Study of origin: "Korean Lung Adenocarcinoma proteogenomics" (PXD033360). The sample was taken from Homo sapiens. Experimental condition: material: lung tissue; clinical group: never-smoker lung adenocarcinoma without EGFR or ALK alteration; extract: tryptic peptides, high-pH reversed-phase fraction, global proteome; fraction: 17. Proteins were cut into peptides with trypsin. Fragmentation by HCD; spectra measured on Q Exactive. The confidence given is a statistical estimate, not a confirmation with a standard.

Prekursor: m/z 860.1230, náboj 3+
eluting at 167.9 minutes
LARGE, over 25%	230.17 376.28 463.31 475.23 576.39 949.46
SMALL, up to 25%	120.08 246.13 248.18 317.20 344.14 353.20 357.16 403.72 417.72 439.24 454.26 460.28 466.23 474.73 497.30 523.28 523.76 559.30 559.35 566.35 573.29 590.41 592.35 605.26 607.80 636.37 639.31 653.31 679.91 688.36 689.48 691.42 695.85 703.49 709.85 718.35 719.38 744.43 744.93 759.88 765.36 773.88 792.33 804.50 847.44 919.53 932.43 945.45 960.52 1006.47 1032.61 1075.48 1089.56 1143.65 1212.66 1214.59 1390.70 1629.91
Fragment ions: 376.28 = y1; 463.31 = y2; 576.39 = y3; 689.48 = y4; 804.50 = y5; 919.53 = y6; 1032.61 = y7; 1629.91 = y12; 353.20 = b4++; 417.72 = b5++; 949.46 = b6; 475.23 = b6++; 523.76 = b7++; 573.29 = b8++; 653.31 = b9++; 709.85 = b10++; 773.88 = b11++; 945.45 = b14++; 1143.65 = y8-NH3; 688.36 = b4-NH3; 932.43 = b6-NH3; 466.23 = b6-H2O++; 765.36 = b11-NH3++; 344.14 = int LDD; 357.16 = int PVC(+57.02); 120.08 = imm F; 230.17 = tag ion
Putative peptide: (+229.16)-FGRDEDPVC(+57.02)LQLDDILSK(+229.16) (very strong)
Modifications: a TMT 6/10/11-plex tag on the N-terminus, carbamidomethylation on C9 and a TMT 6/10/11-plex tag on K18; Mass error: -1.7 ppm; Intensity explained: 60%; Bond coverage: 14 of 17; Protein: Thioredoxin-like protein 4B (TXNL4B, Q9NX01); Organism: Homo sapiens; Observed mass: 2577.347 Da; Order taken from the database: F1-D4